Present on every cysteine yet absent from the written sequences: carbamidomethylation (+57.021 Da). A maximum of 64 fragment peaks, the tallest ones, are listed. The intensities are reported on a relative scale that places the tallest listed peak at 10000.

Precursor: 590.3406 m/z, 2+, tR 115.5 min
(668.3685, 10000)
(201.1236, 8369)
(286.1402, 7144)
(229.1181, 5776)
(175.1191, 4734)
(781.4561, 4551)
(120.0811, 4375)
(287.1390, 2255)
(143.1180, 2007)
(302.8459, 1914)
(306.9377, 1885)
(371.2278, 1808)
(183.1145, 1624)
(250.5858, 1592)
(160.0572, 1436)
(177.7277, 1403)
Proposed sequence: DIGIIPGPLER
How sure: confident, 99%
Mods: none | Elemental formula: C53H90N14O16 | Monoisotopic mass: 1178.6659 Da | Bond coverage: 5 of 10 | Protein match: HTH-type transcriptional repressor PurR (purR, B4EWM9) | Precursor neutral mass: 1178.667 Da | Order not shown by the fragments: D1-I2, P6-E10
Peak assignments:
m/z 175.1191: y1 +R
m/z 668.3685: y6
m/z 781.4561: y7 +I
m/z 229.1181: b2 +DI
m/z 286.1402: b3 +G
m/z 201.1236: a2

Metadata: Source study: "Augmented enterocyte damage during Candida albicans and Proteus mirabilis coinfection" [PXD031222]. The study covers Candida albicans and Proteus mirabilis HI4320. Sample conditions: strain: HI4320; medium: KBM cell culture medium; treatment: none (unconditioned medium); time: 5 h. The digest was prepared with trypsin. The measurements were made on Q Exactive HF.